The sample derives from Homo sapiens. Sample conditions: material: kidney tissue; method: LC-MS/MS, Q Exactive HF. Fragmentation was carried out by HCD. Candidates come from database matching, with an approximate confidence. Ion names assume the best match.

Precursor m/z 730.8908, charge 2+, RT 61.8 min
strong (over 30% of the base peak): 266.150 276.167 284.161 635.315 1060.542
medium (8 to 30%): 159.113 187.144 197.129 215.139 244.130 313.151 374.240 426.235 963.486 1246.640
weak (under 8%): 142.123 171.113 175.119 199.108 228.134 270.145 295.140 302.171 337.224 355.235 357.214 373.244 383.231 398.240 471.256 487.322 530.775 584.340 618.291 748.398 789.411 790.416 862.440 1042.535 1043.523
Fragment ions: int PT-CO (171.113) | y1 (175.119) | a2 (187.144) | b2-H2O (197.129) | int PT (199.108) | b2 (215.139) | int NI (228.134) | y2 (276.167) | b3-H2O (284.161) | int PTN-H2O (295.140) | b3 (302.171) | int PTN (313.151) | b4-H2O (383.231) | int PTNI (426.235) | y9++ (530.775) | y5-NH3 (618.291) | y5 (635.315) | y6 (748.398) | y7 (862.440) | y8 (963.486) | y9-H2O (1042.535) | y9-NH3 (1043.523) | y9 (1060.542) | y11 (1246.640)
Candidates, best first:
1. LTSVPTNIPFDTR, high, 99%
PTMs: none
Monoisotopic mass: 1459.7671 Da
Backbone bonds with an ion: 9 of 12
Species: Homo sapiens
Neutral mass: 1459.767 Da
Order taken from the database: L1-T2, P9-D11